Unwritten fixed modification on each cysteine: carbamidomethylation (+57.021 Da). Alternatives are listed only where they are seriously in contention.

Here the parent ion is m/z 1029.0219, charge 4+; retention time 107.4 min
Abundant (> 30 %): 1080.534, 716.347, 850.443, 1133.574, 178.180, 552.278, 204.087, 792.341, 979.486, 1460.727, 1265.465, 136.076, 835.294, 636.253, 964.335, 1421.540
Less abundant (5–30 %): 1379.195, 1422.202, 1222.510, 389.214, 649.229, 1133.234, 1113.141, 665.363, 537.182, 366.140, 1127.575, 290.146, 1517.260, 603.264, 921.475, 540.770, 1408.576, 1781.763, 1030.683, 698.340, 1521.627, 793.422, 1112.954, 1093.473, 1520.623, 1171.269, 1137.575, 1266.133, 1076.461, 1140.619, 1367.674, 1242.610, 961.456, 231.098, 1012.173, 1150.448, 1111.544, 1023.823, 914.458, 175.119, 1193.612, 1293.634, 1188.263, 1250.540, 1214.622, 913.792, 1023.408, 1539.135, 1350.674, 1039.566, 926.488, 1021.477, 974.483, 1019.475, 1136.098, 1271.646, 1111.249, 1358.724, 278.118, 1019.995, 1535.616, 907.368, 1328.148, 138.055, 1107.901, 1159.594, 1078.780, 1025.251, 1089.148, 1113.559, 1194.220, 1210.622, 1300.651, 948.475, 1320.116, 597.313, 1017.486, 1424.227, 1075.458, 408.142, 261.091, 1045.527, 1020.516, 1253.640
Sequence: N(deam)GSITQ(deam)IPILTMPNDDITHPIPDLTGYITEGQIYVDR, very likely
PTMs: deamidation on N1 and deamidation on Q6
Elemental formula: C182H286N44O62S
Monoisotopic mass: 4112.0300 Da
Cleavages seen: 19 of 36
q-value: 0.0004
Fragment matches:
mz,ion
175.119,y1
290.146,y2
389.214,y3
552.278,y4
665.363,y5
793.422,y6
850.443,y7
979.486,y8
1080.534,y9
540.770,y9^2
1193.612,y10
597.313,y10^2
1133.234,y30^3
603.264,b6
716.347,b7
926.488,b9
1039.566,b10
1140.619,b11
1271.646,b12
1137.575,b21^2
1350.674,b25^2
1379.195,b26^2
1460.727,b27^2
1517.260,b28^2
698.340,b7-H2O
1253.640,b12-H2O
136.076,Imm-Y
1133.574,y30^3 M+1

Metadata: The sample: organism: Mus musculus; material: brain; treatment: sialidase. Protease for the digest: trypsin. Data were collected with HCD fragmentation on Orbitrap Fusion Lumos.